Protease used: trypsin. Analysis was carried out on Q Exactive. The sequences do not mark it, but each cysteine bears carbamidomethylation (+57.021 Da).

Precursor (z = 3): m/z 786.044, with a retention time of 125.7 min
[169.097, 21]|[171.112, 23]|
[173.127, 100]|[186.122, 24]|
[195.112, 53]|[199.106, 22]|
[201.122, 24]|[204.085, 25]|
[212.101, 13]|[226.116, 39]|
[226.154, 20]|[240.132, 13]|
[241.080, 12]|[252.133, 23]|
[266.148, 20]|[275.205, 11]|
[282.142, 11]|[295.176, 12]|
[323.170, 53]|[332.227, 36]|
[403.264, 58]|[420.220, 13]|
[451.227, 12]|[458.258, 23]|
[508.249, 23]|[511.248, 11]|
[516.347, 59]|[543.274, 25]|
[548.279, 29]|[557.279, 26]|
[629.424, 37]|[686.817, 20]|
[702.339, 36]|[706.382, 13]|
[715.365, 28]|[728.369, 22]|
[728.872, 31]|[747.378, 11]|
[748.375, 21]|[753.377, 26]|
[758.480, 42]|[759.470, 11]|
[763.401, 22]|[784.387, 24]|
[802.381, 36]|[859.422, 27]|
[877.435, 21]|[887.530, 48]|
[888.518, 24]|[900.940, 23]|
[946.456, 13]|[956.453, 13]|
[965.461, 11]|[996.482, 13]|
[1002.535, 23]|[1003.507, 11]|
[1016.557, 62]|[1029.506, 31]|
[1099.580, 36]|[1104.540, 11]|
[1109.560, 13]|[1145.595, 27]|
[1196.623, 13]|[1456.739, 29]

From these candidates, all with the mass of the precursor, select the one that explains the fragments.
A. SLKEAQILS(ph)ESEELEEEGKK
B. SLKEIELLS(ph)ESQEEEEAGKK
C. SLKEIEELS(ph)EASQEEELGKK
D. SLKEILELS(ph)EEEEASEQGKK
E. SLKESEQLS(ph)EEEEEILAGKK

Option E: SLKESEQLS(ph)EEEEEILAGKK. b and y ions matched to peaks: 4 for A, 5 for B, 4 for C, 4 for D and 10 for E.

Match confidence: 0.99
What each peak is: 275.21 -> y(2), 332.23 -> y(3), 403.26 -> y(4), 516.35 -> y(5), 629.42 -> y(6), 1016.56 -> y(9), 1145.60 -> y(10), 201.12 -> b(2), 458.26 -> b(4), 802.38 -> b(7), 1456.74 -> y(13)-98, 728.87 -> y(13)-98(2+), 900.94 -> y(16)-98(2+), 965.46 -> y(17)-98(2+), 1029.51 -> y(18)-98(2+), 173.13 -> a(2), 753.38 -> prec-98(3+), 186.12 -> int(GK)